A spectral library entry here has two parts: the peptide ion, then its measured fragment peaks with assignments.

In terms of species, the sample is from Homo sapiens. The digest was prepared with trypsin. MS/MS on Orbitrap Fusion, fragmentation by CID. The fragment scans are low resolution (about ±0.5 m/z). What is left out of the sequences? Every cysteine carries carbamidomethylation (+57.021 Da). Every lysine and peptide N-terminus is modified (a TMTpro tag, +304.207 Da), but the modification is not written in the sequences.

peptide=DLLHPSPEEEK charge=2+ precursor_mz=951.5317
420.2	115 "b1"
451.3	117 "y1"
533.3	86 "b2"
646.4	353 "b3"
706.1	129
755.5	117 "a4"
766.4	150
782.8	81
783.5	686 "b4"
784.3	158 "b4 13C"
836.9	90
839.7	98
897.8	106
910.8	119
915.2	85
919.7	97
921.3	86
926.4	146
927.1	156
928.0	78
929.1	111
931.0	129
933.3	207
934.1	162
935.4	327 "y5"
936.7	138
939.7	119
942.5	224 "prec-H2O 2+"
1014.9	96
1022.5	110 "y6"
1119.6	1000 "y7"
1120.7	223 "y7 13C"
1134.4	80
1256.7	167 "y8"
1451.7	79 "b10"
1482.9	121 "y10"
1744.9	90
1745.9	139
1746.9	195
1747.9	164
Conf.: 0.99

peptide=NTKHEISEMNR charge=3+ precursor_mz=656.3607
420.3	53 "y3"
476.9	71 "b3 2+"
545.5	95 "b4 2+"
598.4	51
610.0	199 "b5 2+"
614.9	40
624.4	41
629.5	49
631.2	39
632.4	46
635.4	39
636.4	125 "y5"
637.5	43 "y5 13C"
638.4	108
639.4	74
640.8	77
642.0	83
645.1	120
646.1	47
647.4	131
648.0	166
650.8	270 "prec-H2O 3+"
693.7	125
749.5	96 "y6"
765.7	47
774.7	150 "b8 2+ or y10 2+"
775.6	53
869.6	114
895.7	58
896.8	125 "b10 2+"
897.8	246
898.7	112
904.4	250
905.4	524
906.3	1000
907.2	930
908.1	100
919.7	59
920.7	96
921.5	39
Conf.: 0.98